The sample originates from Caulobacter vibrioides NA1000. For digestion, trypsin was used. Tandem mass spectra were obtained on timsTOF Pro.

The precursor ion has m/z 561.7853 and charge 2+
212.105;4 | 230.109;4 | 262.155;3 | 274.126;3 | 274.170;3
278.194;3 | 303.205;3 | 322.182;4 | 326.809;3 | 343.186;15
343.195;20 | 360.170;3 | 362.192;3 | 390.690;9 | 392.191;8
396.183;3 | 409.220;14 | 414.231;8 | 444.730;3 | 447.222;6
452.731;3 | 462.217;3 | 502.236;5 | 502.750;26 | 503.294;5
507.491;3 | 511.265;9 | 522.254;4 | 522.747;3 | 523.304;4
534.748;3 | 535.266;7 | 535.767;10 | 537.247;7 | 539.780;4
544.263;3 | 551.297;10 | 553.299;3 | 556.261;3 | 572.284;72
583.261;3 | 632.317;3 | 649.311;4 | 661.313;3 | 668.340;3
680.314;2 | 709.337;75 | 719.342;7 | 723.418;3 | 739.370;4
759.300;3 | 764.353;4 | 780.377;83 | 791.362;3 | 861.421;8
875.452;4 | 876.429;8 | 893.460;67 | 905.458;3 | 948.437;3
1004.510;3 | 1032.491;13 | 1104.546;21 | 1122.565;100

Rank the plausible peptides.
  TQIAHYFSR - 99%

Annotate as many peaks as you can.
y2 (262.155), y3 (409.220), y4 (572.284), y5 (709.337), y6 (780.377), y6^2+ (390.690), y7 (893.460), y8^2+ (511.265), b2 (230.109), b3 (343.195), b4 (414.231), b5 (551.297), b7 (861.421), y3-NH3 (392.191), y7-H2O (875.452), y7-NH3 (876.429), y8-NH3 (1004.510), y8-NH3^2+ (502.750), b2-H2O (212.105), p (1122.565)